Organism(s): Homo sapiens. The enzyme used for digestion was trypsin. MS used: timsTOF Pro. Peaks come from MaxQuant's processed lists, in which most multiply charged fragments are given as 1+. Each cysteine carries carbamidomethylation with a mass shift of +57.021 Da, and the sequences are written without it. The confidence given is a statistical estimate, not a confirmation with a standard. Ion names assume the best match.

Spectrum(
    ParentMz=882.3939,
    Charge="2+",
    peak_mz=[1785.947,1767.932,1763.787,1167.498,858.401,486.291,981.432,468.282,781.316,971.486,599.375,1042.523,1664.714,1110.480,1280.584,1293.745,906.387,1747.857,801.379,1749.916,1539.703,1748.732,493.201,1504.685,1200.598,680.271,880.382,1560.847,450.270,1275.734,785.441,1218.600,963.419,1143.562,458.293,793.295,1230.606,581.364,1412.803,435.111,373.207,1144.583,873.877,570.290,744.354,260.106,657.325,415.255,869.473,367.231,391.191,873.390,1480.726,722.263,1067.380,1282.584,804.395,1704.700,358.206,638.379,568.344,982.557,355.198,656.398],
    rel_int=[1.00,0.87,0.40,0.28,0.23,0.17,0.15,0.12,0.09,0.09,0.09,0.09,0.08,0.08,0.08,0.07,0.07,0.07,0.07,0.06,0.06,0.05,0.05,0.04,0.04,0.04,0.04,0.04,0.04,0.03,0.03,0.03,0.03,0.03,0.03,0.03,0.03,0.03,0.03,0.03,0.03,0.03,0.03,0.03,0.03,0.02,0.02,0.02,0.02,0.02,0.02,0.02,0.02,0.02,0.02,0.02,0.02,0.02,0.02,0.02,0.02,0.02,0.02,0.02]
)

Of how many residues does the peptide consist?
17 residues.

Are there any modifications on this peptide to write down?
No modification to report.

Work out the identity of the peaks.
570.290,y4
657.325,y5 +S
744.354,y6 +S
801.379,y7 +G
858.401,y8 +G
971.486,y9 +L
1042.523,y10 +A
1143.562,y11 +T
1230.606,y12 +S
1504.685,y15 +GGC
1664.714,y16 +C
260.106,b2 +VC
722.263,b7
793.295,b8 +A
906.387,b9 +L
963.419,b10 +G
873.390,precursor-H2O^2
873.877,precursor-NH3^2
1763.787,precursor

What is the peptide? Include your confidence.
VCGGCSTALGGSSFFEK
ID confidence: almost certain

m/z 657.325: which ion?
The ion observed at m/z 657.325 is y5. It represents the last 5 residues (SFFEK), charge 1+.

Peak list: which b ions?
b2, b7, b8, b9 and b10.

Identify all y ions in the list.
y4, y5, y6, y7, y8, y9, y10, y11, y12, y15 and y16.

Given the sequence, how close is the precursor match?
A theoretical m/z of 882.3900 puts the error at +4.4 ppm.